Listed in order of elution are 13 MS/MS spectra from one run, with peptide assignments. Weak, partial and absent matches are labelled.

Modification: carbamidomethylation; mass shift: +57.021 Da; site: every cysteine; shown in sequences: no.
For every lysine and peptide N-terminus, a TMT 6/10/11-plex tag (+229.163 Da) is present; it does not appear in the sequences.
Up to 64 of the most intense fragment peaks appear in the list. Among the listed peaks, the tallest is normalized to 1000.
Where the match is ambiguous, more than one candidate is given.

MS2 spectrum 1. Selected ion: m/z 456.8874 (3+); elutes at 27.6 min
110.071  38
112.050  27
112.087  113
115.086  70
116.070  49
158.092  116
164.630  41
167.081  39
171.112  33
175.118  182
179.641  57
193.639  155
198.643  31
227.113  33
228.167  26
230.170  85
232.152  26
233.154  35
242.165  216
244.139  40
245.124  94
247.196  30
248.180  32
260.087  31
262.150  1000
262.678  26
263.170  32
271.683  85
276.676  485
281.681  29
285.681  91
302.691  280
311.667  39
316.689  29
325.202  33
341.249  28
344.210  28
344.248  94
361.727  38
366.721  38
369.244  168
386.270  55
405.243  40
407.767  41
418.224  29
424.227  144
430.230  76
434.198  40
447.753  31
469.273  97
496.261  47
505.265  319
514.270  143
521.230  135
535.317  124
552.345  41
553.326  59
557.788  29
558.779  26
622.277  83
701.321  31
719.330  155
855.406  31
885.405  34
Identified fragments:
175.118,y1
262.150,y2
434.198,y4
521.230,y5
622.277,y6
719.330,y7
386.270,b1
193.639,b1^2
242.165,b2^2
158.092,y1-NH3
244.139,y2-H2O
245.124,y2-NH3
701.321,y7-H2O
885.405,y9-H3PO4
552.345,b3-H3PO4
276.676,b3-H3PO4^2
325.202,b4-H3PO4^2
447.753,b7-H3PO4^2
505.265,b8-H3PO4^2
424.227,precursor-H3PO4^3
260.087,internal-SGD
112.087,imm(R-NH3)
230.170,intact tag
Match: RPS[Phospho]PTSGDSR
Estimated confidence: 99%

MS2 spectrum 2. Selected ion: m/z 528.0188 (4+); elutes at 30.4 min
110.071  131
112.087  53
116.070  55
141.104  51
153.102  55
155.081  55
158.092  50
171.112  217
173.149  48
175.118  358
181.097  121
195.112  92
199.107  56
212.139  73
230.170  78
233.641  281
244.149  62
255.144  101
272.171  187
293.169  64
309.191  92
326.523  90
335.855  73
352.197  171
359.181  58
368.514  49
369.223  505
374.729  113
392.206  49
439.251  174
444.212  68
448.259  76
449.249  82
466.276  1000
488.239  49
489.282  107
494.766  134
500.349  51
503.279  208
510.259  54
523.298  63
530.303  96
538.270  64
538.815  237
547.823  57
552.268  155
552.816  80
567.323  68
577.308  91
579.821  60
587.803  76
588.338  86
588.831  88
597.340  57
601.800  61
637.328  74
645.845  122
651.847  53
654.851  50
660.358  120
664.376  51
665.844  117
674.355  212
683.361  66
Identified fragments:
175.118,y1
272.171,y2
369.223,y3
466.276,y4
233.641,y4^2
567.323,y5
664.376,y6
488.239,b5^2
552.268,b6^2
368.514,b6^3
601.800,b7^2
158.092,y1-NH3
255.144,y2-NH3
352.197,y3-NH3
449.249,y4-NH3
494.766,y10-H2O^2
374.729,b4-H3PO4^2
439.251,b5-H3PO4^2
503.279,b6-H3PO4^2
552.816,b7-H3PO4^2
588.338,b8-H3PO4^2
645.845,b9-H3PO4^2
674.355,b10-H3PO4^2
155.081,internal-GP
171.112,internal-VA
181.097,internal-PT-H2O
195.112,internal-PP
199.107,internal-PT
110.071,imm(H)
112.087,imm(R-NH3)
230.170,intact tag
Match: RRHS[Phospho]EQVAN[Deamidated]GPTPPPR
Estimated confidence: 90%

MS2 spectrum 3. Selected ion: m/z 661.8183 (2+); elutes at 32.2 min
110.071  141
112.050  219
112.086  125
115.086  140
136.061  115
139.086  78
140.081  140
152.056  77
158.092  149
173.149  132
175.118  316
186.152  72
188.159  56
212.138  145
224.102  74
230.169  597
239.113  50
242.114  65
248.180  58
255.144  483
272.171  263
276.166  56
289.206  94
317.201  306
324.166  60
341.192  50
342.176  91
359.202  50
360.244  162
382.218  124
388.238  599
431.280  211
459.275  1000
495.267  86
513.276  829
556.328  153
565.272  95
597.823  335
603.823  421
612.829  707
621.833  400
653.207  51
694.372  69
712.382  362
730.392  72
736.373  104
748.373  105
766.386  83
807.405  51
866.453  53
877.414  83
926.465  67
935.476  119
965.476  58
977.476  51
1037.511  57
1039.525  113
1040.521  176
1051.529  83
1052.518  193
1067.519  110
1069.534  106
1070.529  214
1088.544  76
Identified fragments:
175.118,y1
272.171,y2
359.202,y3
513.276,y5
317.201,b1
388.238,b2
459.275,b3
556.328,b4
158.092,y1-NH3
255.144,y2-NH3
341.192,y3-H2O
342.176,y3-NH3
495.267,y5-H2O
766.386,y8-H3PO4
712.382,b6-H3PO4
866.453,b8-H3PO4
289.206,a1
360.244,a2
431.280,a3
612.829,precursor-H3PO4^2
224.102,internal-PGS-H2O
242.114,internal-PGS
112.086,imm(R-NH3)
230.169,intact tag
Match: SAAPSS[Phospho]PGSPR
Estimated confidence: 90%
Not ruled out: SAAPS[Phospho]SPGSPR, probability 10%
Positional isomers that this scan does not fully resolve.

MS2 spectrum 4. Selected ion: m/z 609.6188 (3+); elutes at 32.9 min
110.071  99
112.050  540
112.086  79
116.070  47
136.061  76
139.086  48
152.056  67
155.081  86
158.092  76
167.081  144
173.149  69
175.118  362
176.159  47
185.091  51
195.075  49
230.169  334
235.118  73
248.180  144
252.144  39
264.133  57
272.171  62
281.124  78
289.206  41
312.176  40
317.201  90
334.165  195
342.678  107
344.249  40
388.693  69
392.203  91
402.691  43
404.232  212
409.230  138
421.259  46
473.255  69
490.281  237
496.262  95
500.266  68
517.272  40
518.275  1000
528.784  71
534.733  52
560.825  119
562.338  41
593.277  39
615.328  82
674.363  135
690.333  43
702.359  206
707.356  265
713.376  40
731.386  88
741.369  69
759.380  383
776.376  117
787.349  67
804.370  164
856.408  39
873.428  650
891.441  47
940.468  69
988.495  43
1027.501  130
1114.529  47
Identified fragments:
175.118,y1
312.176,y2
409.230,y3
496.262,y4
707.356,y6
534.733,y9^2
317.201,b1
404.232,b2
518.275,b3
615.328,b4
702.359,b5
759.380,b6
158.092,y1-NH3
392.203,y3-NH3
593.277,y5-NH3
690.333,y6-NH3
776.376,y7-H3PO4
388.693,y7-H3PO4^2
873.428,y8-H3PO4
1027.501,y10-H3PO4
1114.529,y11-H3PO4
500.266,b3-H2O
741.369,b6-H2O
289.206,a1
490.281,a3
674.363,a5
731.386,a6
155.081,internal-GP
167.081,internal-PS-H2O
185.091,internal-PS
235.118,internal-PH
110.071,imm(H)
112.086,imm(R-NH3)
230.169,intact tag
Match: SSNPSGPPS[Phospho]PNSPHR
Estimated confidence: 99%

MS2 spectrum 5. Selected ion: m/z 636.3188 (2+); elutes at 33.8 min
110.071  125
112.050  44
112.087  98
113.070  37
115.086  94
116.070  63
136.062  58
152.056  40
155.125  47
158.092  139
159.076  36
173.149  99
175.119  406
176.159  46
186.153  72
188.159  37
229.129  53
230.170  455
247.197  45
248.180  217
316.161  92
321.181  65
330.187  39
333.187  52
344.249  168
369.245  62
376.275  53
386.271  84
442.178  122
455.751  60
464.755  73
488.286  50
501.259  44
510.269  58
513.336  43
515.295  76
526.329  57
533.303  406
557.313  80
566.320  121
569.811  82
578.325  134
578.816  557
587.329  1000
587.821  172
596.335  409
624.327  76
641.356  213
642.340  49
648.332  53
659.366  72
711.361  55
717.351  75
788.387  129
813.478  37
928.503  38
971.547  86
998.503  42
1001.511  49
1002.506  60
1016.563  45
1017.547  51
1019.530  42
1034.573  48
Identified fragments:
175.119,y1
333.187,y3
533.303,y5
648.332,y6
386.271,b1
158.092,y1-NH3
229.129,y2-NH3
316.161,y3-NH3
515.295,y5-H2O
717.351,y7-H3PO4
788.387,y8-H3PO4
526.329,b3-H3PO4
641.356,b4-H3PO4
321.181,b4-H3PO4^2
928.503,b7-H3PO4
464.755,b7-H3PO4^2
587.329,precursor-H3PO4^2
112.087,imm(R-NH3)
230.170,intact tag
Match: RAS[Phospho]DSLSAR
Estimated confidence: 95%

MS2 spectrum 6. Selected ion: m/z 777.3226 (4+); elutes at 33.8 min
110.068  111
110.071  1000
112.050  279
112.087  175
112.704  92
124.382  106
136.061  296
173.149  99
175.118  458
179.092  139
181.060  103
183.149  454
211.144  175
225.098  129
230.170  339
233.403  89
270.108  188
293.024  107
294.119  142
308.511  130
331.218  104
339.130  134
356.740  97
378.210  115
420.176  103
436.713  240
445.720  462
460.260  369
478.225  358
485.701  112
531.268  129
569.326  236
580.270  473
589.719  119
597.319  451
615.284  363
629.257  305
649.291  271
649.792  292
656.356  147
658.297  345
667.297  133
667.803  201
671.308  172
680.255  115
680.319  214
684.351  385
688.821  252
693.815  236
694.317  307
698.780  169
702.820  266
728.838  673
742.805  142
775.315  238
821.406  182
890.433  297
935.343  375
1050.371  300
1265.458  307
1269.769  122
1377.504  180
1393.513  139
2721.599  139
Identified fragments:
175.118,y1
478.225,y4
615.284,y5
775.315,y6
935.343,y7
1050.371,y8
1265.458,y10
1393.513,y11
331.218,b1
460.260,b2
597.319,b3
684.351,b4
821.406,b5
629.257,b9^2
890.433,b6-H3PO4
445.720,b6-H3PO4^2
485.701,b6-H2O^2
580.270,b9-H3PO4^2
667.297,b11-H3PO4^2
702.820,b12-H3PO4^2
742.805,b12-H2O^2
569.326,a3
656.356,a4
183.149,internal-PI-CO
211.144,internal-PI
225.098,internal-HS
270.108,internal-PGD
110.071,imm(H)
112.087,imm(R-NH3)
230.170,intact tag
667.803,b11-H3PO4^2 M+1
Match: TEHSHS[Phospho]PGDSSAPIQNTDCCHSSER isolated at M+1
Estimated confidence: 98%

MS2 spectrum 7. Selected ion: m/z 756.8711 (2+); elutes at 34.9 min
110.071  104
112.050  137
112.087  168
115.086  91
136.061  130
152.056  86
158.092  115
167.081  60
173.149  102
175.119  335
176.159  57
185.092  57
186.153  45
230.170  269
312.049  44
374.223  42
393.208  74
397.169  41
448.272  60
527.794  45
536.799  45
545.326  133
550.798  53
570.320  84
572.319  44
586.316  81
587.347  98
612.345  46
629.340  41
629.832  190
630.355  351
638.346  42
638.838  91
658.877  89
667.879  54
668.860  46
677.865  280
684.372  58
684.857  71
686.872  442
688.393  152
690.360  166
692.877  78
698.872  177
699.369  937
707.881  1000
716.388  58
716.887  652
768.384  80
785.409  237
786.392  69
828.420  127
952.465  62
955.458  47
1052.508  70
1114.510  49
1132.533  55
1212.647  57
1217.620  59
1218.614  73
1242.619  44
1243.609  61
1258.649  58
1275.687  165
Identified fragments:
175.119,y1
630.355,y6
374.223,b2
587.347,b4
716.388,b5
158.092,y1-NH3
612.345,y6-H2O
828.420,y8-H3PO4
570.320,b4-NH3
785.409,b6-H3PO4
393.208,b6-H3PO4^2
688.393,a5
707.881,precursor-H3PO4^2
112.087,imm(R-NH3)
230.170,intact tag
Match: GSGRES[Phospho]PSLASR
Estimated confidence: 85%
Not ruled out: another sequence or form, probability 15%

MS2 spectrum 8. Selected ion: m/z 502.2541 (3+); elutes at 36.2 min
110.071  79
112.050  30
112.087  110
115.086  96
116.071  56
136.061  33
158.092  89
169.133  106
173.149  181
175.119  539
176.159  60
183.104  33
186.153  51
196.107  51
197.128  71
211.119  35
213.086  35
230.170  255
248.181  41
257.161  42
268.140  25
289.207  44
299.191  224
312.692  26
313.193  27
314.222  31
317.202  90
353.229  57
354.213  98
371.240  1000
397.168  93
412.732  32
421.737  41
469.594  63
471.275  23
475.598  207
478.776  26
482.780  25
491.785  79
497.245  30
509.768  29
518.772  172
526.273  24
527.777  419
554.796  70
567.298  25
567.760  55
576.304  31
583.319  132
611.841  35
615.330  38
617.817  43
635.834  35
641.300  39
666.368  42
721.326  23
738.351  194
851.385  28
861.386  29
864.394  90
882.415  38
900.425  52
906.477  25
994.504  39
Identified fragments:
175.119,y1
371.240,y3
583.319,y5
554.796,y11^2
397.168,b1
567.760,b9^2
158.092,y1-NH3
257.161,y2-NH3
353.229,y3-H2O
354.213,y3-NH3
994.504,y10-NH3
412.732,b7-H3PO4^2
518.772,b9-H3PO4^2
567.298,b10-H3PO4^2
469.594,precursor-H3PO4^3
169.133,internal-PV-CO
197.128,internal-PV
213.086,internal-PD
526.273,internal-PGSGAR
112.087,imm(R-NH3)
230.170,intact tag
Match: S[Phospho]PGSGARPDPVR
Estimated confidence: 75%
Not ruled out: another sequence or form, probability 25%

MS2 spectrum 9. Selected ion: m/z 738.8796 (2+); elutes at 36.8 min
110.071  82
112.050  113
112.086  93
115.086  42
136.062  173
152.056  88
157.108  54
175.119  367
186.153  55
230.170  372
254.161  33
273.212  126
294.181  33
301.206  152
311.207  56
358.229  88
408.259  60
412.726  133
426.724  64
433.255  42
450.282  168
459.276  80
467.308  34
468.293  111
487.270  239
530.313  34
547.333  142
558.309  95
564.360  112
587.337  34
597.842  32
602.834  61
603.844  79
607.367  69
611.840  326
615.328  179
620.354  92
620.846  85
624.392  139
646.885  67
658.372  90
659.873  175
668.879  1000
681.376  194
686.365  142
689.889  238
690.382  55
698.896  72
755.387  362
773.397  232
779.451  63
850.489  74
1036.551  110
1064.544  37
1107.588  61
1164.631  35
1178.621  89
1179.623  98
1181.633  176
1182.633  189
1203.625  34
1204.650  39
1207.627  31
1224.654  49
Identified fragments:
175.119,y1
624.392,y5
301.206,b1
358.229,b2
487.270,b3
558.309,b4
615.328,b5
686.365,b6
157.108,y1-H2O
607.367,y5-NH3
755.387,b7-H3PO4
1204.650,b11-H3PO4
602.834,b11-H3PO4^2
273.212,a1
459.276,a3
530.313,a4
587.337,a5
658.372,a6
689.889,precursor-H3PO4^2
294.181,internal-PPV
450.282,internal-PPVR
112.086,imm(R-NH3)
230.170,intact tag
Match: AGEAGAS[Phospho]PPVRR
Estimated confidence: 99%

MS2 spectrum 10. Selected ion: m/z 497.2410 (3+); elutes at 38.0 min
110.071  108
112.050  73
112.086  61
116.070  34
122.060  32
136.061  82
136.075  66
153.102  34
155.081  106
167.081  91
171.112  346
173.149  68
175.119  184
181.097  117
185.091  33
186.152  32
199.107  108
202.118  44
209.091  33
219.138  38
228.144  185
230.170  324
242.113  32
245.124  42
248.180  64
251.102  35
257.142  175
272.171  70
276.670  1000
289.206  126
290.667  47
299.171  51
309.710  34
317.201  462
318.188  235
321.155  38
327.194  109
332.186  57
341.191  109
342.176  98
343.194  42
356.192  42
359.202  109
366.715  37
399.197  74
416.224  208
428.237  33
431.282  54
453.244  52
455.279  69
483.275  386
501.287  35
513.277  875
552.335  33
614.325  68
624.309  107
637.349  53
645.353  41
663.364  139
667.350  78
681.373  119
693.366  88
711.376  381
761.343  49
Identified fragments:
175.119,y1
359.202,y3
416.224,y4
513.277,y5
257.142,y5^2
614.325,y6
711.376,y7
356.192,y7^2
317.201,b1
245.124,y2-NH3
341.191,y3-H2O
342.176,y3-NH3
399.197,y4-NH3
693.366,y7-H2O
483.275,b3-H3PO4
681.373,b5-H3PO4
761.343,b5-H2O
289.206,a1
155.081,internal-PG
167.081,internal-PS-H2O
171.112,internal-PT-CO
181.097,internal-PT-H2O
185.091,internal-PS
199.107,internal-PT
242.113,internal-GPS
112.086,imm(R-NH3)
230.170,intact tag
Match: SPS[Phospho]PTPTPGPSR
Estimated confidence: 70%
Not ruled out: SPSPT[Phospho]PTPGPSR, probability 25%
Positional isomers that this scan does not fully resolve.

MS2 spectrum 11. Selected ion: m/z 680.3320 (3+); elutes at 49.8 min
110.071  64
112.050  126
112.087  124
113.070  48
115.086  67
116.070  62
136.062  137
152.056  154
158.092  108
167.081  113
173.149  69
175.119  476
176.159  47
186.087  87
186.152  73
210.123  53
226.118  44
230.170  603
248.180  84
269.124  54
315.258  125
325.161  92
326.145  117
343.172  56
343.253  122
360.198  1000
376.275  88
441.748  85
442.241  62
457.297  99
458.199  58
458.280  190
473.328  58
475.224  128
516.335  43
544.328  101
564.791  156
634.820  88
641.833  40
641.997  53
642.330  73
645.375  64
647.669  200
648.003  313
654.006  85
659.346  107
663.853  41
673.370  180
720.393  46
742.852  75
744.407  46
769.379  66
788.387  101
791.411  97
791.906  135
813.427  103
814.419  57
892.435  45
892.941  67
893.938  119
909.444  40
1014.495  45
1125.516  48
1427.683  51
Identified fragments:
175.119,y1
360.198,y3
475.224,y4
659.346,y6
788.387,y7
343.253,b1
457.297,b2
544.328,b3
673.370,b4
744.407,b5
158.092,y1-NH3
343.172,y3-NH3
458.199,y4-NH3
634.820,y12-H3PO4^2
742.852,y14-H3PO4^2
813.427,b6-H2O
814.419,b6-NH3
641.833,b10-H3PO4^2
791.411,b13-H3PO4^2
315.258,a1
516.335,a3
645.375,a4
647.669,precursor-H3PO4^3
186.087,internal-GQ
112.087,imm(R-NH3)
230.170,intact tag
648.003,precursor-H3PO4^3 M+1
791.906,b13-H3PO4^2 M+1
Match: LNSEASPS[Phospho]REAIN[Deamidated]GQR
Estimated confidence: 90%

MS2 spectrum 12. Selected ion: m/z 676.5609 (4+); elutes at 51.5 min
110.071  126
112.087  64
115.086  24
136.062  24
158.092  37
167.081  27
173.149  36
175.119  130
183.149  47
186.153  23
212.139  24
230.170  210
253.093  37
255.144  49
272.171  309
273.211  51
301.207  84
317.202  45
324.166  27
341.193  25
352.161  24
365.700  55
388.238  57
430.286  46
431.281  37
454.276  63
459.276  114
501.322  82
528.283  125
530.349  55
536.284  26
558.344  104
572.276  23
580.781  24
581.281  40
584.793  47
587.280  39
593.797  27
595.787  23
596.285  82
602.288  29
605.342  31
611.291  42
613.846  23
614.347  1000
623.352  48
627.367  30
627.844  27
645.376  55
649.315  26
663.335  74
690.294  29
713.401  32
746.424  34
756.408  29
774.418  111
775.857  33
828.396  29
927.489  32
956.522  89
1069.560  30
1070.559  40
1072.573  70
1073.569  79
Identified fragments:
175.119,y1
272.171,y2
365.700,y6^2
528.283,y9^2
317.202,b1
430.286,b2
501.322,b3
713.401,b5
158.092,y1-NH3
255.144,y2-NH3
828.396,y7-NH3
584.793,b9-H3PO4^2
649.315,b10-H3PO4^2
341.193,internal-SRP
110.071,imm(H)
112.087,imm(R-NH3)
230.170,intact tag
Match: SLAPDRS[Phospho]DDEHDPLDNTSRPR isolated at M+1
Estimated confidence: 95%

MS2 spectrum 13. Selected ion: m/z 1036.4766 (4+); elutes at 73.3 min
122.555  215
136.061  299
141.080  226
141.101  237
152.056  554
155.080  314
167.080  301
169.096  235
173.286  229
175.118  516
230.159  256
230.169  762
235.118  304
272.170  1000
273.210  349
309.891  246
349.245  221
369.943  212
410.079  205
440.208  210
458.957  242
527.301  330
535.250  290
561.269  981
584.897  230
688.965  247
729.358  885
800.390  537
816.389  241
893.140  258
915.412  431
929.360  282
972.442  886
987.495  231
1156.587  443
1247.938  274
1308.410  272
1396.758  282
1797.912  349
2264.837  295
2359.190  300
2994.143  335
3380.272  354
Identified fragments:
175.118,y1
272.170,y2
561.269,b3
729.358,b5
800.390,b6
915.412,b7
972.442,b8
1156.587,y12-H3PO4
440.208,internal-DLPN
230.169,intact tag
Match: DSEPAADGPAASEDPSATESDLPNPHVGEVSVLSSGS[Phospho]PR isolated at M+2
Estimated confidence: 35%
Not ruled out: DSEPAADGPAASEDPSATESDLPNPHVGEVSVLS[Phospho]SGSPR isolated at M+2, probability 10%; DSEPAADGPAASEDPSATESDLPNPHVGEVSVLSS[Phospho]GSPR isolated at M+2, probability 10%; DSEPAADGPAASEDPSATESDLPNPHVGEVS[Phospho]VLSSGSPR isolated at M+2, probability 5%; another sequence or form, probability 40%
Positional isomers that this scan does not fully resolve.

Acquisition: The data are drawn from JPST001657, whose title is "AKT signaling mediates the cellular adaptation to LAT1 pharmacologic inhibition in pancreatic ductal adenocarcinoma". The sample material stems from Homo sapiens. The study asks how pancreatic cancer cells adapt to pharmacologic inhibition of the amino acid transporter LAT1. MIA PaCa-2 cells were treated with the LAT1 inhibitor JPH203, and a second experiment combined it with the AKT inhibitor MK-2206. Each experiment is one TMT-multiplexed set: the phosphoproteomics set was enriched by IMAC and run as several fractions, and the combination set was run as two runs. The digestion used trypsin. These spectra were measured on Q Exactive.